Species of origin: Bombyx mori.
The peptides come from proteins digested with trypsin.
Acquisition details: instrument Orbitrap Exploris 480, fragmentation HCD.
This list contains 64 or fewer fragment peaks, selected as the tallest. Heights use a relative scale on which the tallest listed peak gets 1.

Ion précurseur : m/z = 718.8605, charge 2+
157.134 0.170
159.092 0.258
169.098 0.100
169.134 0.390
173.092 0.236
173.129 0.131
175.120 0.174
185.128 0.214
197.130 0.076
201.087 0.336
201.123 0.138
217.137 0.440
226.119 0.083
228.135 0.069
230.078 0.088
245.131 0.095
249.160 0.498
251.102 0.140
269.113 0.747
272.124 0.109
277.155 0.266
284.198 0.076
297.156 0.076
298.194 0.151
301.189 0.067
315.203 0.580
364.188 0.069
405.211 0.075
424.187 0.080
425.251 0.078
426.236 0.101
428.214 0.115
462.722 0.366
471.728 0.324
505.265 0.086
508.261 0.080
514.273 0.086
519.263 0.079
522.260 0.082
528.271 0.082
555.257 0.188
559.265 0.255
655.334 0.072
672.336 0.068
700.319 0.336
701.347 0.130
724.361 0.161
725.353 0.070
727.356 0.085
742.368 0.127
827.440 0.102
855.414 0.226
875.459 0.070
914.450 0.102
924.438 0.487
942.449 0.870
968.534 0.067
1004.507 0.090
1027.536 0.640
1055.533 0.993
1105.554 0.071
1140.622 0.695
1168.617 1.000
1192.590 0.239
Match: AEAMRPAQSILYS [secure]
Molecular formula: C62H101N17O20S
Monoisotopic mass: 1435.7129 Da
Error: -4.5 ppm
Backbone bonds with an ion: 8 of 12
From protein: Vitellogenin (A0A8R2M827)
Location: 312-324
Observed mass: 1435.706 Da
Termini: one end was not made by the enzyme
Order not fixed by the main ion series: A1-E2, M4-R5, P6-A7, Y12-S13
Marked peaks:
- internal PA, 169.098
- a(2), 173.092
- internal SI-CO, 173.129
- b(2), 201.087
- internal SI, 201.123
- internal LY-CO, 249.160
- y(2)-H2O, 251.102
- y(2), 269.113
- b(3), 272.124
- internal LY, 277.155
- internal PAQ, 297.156
- y(3)-H2O, 364.188
- b(8)++, 428.214
- b(9)-H2O++, 462.722
- b(9)++, 471.728
- b(10)-H2O++, 519.263
- b(10)++, 528.271
- b(5), 559.265
- b(7), 727.356
- b(8), 855.414
- a(9), 914.450
- b(9)-H2O, 924.438
- b(9), 942.449
- a(10), 1027.536
- b(10), 1055.533
- a(11), 1140.622
- b(11), 1168.617